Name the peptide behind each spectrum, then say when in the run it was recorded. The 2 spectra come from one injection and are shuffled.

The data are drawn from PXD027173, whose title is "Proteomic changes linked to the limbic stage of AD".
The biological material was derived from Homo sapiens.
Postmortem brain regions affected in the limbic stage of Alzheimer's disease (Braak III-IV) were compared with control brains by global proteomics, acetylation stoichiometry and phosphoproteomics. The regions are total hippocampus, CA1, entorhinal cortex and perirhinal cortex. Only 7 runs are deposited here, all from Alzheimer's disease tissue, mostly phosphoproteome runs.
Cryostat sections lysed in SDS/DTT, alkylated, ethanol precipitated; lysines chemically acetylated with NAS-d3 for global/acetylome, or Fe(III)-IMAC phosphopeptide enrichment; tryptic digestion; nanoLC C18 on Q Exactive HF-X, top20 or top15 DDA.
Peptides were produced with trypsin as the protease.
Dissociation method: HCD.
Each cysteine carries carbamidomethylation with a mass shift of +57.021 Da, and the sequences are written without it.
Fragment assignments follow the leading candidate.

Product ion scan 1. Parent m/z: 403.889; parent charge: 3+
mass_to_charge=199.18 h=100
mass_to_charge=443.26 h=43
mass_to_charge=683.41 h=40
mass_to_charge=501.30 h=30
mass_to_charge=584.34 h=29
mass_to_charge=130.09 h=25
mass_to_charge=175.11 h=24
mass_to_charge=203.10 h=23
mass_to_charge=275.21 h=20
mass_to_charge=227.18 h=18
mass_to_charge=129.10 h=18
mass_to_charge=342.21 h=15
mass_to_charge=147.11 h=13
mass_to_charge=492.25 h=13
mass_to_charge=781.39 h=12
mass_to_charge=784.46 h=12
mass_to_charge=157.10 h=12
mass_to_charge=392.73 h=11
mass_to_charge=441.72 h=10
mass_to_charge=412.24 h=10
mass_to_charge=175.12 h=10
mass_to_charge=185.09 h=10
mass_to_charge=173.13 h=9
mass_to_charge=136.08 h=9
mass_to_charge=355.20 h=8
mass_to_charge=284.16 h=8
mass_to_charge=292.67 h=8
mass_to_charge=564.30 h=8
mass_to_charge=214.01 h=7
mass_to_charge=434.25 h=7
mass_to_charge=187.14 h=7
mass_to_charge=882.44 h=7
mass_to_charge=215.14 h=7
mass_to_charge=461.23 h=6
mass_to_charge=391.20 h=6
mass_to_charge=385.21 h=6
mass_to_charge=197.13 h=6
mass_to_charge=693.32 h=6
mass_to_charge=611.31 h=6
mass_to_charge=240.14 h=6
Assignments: y1 +K = 147.11; y2 +K = 275.21; y4 +PE = 501.30; y6 +VT(ph) = 781.39; y6(2+) = 391.20; y7 +T = 882.44; y7(2+) = 441.72; y8(2+) +T = 492.25; b2 +LI = 227.18; y1-18 = 129.10; y1-17 = 130.09; y5-98 = 584.34; y5-98(2+) = 292.67; y6-98 = 683.41; y6-98(2+) = 342.21; y7-98 = 784.46; y7-98(2+) = 392.73; y8-98(2+) = 443.26; a2 = 199.18; int TT-28 = 175.11; int TT-18 = 185.09; int IT-28 = 187.14; int IT-18 = 197.13; int TT = 203.10; int IT = 215.14; int PEK = 355.20
Peptide candidates:
#1 LITTVT(ph)PEKK, 99%
Retention time: 35.0 min

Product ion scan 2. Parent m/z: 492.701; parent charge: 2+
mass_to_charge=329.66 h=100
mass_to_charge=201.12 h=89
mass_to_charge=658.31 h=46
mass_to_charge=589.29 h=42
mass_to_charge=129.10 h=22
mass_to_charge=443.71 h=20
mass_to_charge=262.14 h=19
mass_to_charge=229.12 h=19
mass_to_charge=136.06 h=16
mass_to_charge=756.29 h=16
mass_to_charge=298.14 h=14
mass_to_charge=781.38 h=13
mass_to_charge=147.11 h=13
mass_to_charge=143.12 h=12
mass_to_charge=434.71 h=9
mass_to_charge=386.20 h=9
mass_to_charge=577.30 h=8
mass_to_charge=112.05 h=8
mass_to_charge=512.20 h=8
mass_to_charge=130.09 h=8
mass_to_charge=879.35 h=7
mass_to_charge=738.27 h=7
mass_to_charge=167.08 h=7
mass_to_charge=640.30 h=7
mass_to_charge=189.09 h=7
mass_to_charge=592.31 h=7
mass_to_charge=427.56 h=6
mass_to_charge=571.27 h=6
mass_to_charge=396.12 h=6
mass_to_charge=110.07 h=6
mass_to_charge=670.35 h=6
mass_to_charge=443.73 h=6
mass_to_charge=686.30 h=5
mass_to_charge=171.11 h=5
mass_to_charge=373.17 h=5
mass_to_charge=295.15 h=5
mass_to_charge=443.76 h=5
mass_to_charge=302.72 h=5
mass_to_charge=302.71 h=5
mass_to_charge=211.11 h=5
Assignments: y1 +K = 147.11; y2 +D = 262.14; y5 +PTE = 589.29; y5(2+) = 295.15; y6 +S(ph) = 756.29; b2 +DL = 229.12; b3 +S(ph) = 396.12; y1-18 = 129.10; y1-17 = 130.09; y3-18 = 373.17; y5-18 = 571.27; y6-98 = 658.31; y6-18 = 738.27; y6-98(2+) = 329.66; y7-98(2+) = 386.20; b2-18 = 211.11; b3-98 = 298.14; a2 = 201.12; prec-98(2+) = 443.71
Peptide candidates:
#1 DLS(ph)PTEDK, 99%
Retention time: 28.0 min